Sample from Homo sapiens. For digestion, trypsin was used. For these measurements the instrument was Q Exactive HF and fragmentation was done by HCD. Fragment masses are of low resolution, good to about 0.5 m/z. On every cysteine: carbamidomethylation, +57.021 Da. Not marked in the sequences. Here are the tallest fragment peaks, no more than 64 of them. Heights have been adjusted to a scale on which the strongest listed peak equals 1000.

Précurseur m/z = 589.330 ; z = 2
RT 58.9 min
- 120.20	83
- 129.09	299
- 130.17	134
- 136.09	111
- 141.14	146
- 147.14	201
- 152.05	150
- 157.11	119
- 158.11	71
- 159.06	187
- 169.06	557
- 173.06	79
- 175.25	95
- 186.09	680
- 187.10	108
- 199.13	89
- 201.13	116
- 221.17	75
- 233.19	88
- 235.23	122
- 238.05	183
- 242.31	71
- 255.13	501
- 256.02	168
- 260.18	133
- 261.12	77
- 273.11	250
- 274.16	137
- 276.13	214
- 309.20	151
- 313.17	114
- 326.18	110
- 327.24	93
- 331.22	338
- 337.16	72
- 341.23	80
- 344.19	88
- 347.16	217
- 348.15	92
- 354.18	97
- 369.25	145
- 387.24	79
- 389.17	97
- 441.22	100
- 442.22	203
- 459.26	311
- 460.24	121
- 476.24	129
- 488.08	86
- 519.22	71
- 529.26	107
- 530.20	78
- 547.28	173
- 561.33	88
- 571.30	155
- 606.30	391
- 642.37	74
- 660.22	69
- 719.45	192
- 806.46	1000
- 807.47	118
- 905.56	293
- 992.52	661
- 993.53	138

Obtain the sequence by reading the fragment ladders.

Precursor (2+) at m/z 589.330: neutral mass 1176.645 Da.

y series, C-terminal residue first, counted from water plus a proton (19.018):
y1 147.14: +128.12 = K/Q
y2 260.18: +113.04 = L/I
y3 331.22: +71.04 = A
y5 606.30: +275.08 = tentatively C(+57.02) + D, or F + K/Q, or K/Q + M(+15.99), order unknown
y6 719.45: +113.15 = L/I
y7 806.46: +87.01 = S
y8 905.56: +99.10 = V
y9 992.52: +86.96 = S
Subtracting the last y ion from MH+: 185.13 = tentatively A + N, or G + K/Q, order unknown

b ions read from the N-terminal end; the starting point is a proton (1.007):
b2 186.09: +185.08 = tentatively A + N, or G + K/Q, order unknown
b3 273.11: +87.02 = S

Reading, N- to C-terminus: (185.08 Da)SVSL(275.08 Da)AL(K/Q) (unresolved stretches are given as masses). Each L may be isoleucine.

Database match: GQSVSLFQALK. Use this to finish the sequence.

The gap of 185.08 is GQ, calculated 185.080.
The gap of 275.08 is FQ, calculated 275.127.
Its calculated mass is 1176.650 Da, and the precursor gives 1176.645.

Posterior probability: 99%
Peaks accounted for: 120.20 is F immonium; 129.09 is y1-H2O; 147.14 is y1; 169.06 is b2-NH3; 186.09 is b2; 242.31 is y2-H2O; 255.13 is b3-H2O; 260.18 is y2; 273.11 is b3; 313.17 is y3-H2O; 331.22 is y3; 344.19 is a4; 354.18 is b4-H2O; 441.22 is b5-H2O or y4-H2O; 442.22 is b5-NH3 or y4-NH3; 459.26 is y4 or b5; 606.30 is y5; 719.45 is y6; 806.46 is y7; 807.47 is y7 M+1; 905.56 is y8; 992.52 is y9; 993.53 is y9 M+1